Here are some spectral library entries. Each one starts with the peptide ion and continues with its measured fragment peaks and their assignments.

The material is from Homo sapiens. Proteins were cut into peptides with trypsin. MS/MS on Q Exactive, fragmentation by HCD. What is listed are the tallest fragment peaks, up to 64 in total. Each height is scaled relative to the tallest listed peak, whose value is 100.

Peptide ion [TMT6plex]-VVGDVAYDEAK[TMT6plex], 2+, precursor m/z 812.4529
136.076 4 Y immonium
153.102 2
173.149 5
175.156 2
176.159 6
186.153 4
188.159 7
201.106 4
229.167 2
230.170 100 cleaved tag
248.181 25
272.124 4 VGD internal
301.244 35 a1
328.254 4
329.239 53 b1
342.202 2
376.276 33 y1
400.311 5 a2
428.307 17 b2
436.258 2
447.313 23 y2
485.328 6 b3
528.371 4
558.346 4 y3-H2O
576.356 33 y3
586.413 10
599.353 4
600.356 64 b4
648.881 2
658.395 2
691.384 14 y4
699.424 15 b5
717.414 2
717.911 2
744.444 4
770.461 19 b6
772.439 9
781.442 2
831.403 2
843.512 3
846.963 2
854.441 11 y5
871.510 7
895.485 9
912.568 4
925.483 16 y6
933.524 6 b7
1000.557 7
1024.550 19 y7
1048.550 21 b8
1139.574 4 y8
1172.600 6
1177.587 7 b9
1196.598 13 y9
1248.627 5 b10
1286.642 2
1295.666 16 y10
1394.739 6
1448.764 3
1465.775 8
1466.776 22
1469.784 10
1632.848 4
1634.858 2
Confidence in the match: very high

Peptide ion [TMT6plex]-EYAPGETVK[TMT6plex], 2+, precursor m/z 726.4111
173.150 8
188.160 3
229.167 2
230.170 100 cleaved tag
230.182 2
248.180 3
284.124 6 PGE internal
315.259 12
331.218 18 a1
343.254 28
359.213 46 b1
367.161 8
376.276 51 y1
414.329 7
442.323 14
466.231 2
473.294 3
475.344 10 y2
490.320 9
494.280 19 a2
522.276 49 b2
565.319 14 a3
571.366 9
576.391 15 y3
593.313 43 b3
601.352 2
619.361 7
651.377 12
658.398 8
685.388 3
686.392 27
693.896 7
694.395 94
702.396 19
704.399 6
705.389 3
717.394 3
719.384 2
762.457 3 y5
817.427 8
859.508 55 y6
876.430 8 b6
898.474 3
930.547 15 y7
946.471 7
958.496 2
977.474 2 b7
1030.530 3
1045.531 12
1076.538 2 b8
1077.560 3
1093.606 11 y8
1158.617 3
1213.645 2
1214.637 3
1222.656 3
1229.666 3
1230.653 16
1233.665 10
1234.686 2
1276.676 2
1293.682 2
1294.689 14
1297.696 20
Confidence in the match: very high